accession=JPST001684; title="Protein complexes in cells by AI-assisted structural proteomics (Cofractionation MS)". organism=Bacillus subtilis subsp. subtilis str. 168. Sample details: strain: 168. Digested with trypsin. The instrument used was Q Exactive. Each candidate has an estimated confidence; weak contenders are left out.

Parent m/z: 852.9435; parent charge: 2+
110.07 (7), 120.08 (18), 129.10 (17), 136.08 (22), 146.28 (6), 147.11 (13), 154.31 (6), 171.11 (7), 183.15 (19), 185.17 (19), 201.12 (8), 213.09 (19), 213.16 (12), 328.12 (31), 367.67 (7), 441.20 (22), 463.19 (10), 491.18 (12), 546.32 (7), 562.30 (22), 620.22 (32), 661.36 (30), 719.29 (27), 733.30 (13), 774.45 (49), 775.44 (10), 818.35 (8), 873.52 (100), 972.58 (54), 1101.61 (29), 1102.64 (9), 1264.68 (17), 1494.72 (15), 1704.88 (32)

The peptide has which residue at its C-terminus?
Arginine, R.

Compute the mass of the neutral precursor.
With 1.00728 as the proton mass, (m/z − 1.00728) × 2 = 1703.872 Da.

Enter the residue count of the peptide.
A total of 16 residues.

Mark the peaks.
562.30 (y6), 661.36 (y7 +V), 774.45 (y8 +I), 873.52 (y9 +V), 972.58 (y10 +V), 1101.61 (y11 +E), 1264.68 (y12 +Y), 1494.72 (y14 +DD), 441.20 (b4), 733.30 (b6 +YE), 183.15 (a2), 1704.88 (parent), 185.17 (int(VI-28)), 201.12 (int(VT)), 213.09 (int(PD)), 213.16 (int(VI)), 328.12 (int(PDD)), 491.18 (int(PDDY)), 620.22 (int(PDDYE)), 719.29 (int(PDDYEV)), 136.08 (Y immonium)

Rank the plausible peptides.
LPDDYEVVIVTAAGSR
Posterior probability: 0.99

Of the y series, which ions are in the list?
y6, y7, y8, y9, y10, y11, y12 and y14.

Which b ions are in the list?
b4 and b6.

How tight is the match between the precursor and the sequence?
A theoretical m/z of 852.9438 puts the error at -0.3 ppm.